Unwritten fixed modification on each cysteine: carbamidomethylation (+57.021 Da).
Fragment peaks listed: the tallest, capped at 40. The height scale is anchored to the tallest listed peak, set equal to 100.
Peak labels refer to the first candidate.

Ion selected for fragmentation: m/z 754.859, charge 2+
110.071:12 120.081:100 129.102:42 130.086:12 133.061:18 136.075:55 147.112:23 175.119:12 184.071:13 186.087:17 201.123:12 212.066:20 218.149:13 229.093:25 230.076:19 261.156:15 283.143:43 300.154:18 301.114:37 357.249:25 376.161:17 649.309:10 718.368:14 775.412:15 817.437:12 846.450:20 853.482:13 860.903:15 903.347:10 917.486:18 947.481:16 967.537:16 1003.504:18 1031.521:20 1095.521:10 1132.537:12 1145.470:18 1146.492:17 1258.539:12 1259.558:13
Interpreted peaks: b3 at 301.114, y8-CH4SO at 846.450, y9-CH4SO at 917.486, b2 at 186.087, y7-CH4SO at 775.412, y1 at 175.119, y10 at 1095.521
Candidate peptides:
1. ANDLNAAM[+15.9949]IIM[+15.9949]GSR (90%)
Mods: oxidation on M8 and oxidation on M11
Residues the ladder does not order: A1-N2, N5-S13

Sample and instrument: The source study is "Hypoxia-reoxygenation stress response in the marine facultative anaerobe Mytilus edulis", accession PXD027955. Material from Mytilus edulis was analysed. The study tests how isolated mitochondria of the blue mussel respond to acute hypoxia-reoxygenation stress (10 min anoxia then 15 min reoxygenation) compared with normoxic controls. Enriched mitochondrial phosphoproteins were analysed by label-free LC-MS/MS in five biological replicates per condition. Sample conditions: material: digestive gland mitochondria; extract: phosphoprotein enrichment; treatment: normoxic control. Protease for the digest: trypsin. The instrument in this experiment was Q Exactive.